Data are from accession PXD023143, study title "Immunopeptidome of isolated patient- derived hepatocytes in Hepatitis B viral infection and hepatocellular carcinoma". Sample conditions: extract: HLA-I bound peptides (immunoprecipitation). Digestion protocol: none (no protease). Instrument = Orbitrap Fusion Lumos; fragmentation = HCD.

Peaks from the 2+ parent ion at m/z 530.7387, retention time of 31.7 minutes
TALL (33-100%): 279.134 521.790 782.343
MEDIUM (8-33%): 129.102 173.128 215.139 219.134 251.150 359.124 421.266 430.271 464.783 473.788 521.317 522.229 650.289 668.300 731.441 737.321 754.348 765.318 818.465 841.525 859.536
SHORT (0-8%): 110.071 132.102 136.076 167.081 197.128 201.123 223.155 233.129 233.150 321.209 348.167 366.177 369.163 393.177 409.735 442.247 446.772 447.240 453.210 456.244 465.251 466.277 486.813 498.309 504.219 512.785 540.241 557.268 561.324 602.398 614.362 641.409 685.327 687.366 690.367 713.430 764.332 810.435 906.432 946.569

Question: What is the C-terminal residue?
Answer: Tyrosine [Y].

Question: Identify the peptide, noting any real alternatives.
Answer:
1. HLDSSQNPY, probability 99%

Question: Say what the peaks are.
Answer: 279.134 [y2], 782.343 [b7], 668.300 [b6], 251.150 [b2], 650.289 [b6-H2O], 765.318 [b7-NH3], 754.348 [a7], 522.229 [precursor-NH3 2+], 764.332 [b7-H2O], 540.241 [b5], 453.210 [b4], 223.155 [a2], 366.177 [b3], 110.071 [imm. H], 348.167 [b3-H2O], 136.076 [imm. Y], 393.177 [y3]
Likely interfering peptide: SLKERVKSL, 2+, precursor 530.33. Ions: 132.102 [y1], 201.123 [b2], 219.134 [y2], 602.398 [y5], 614.362 [b5], 713.430 [b6], 731.441 [y6], 841.525 [b7], 859.536 [y7]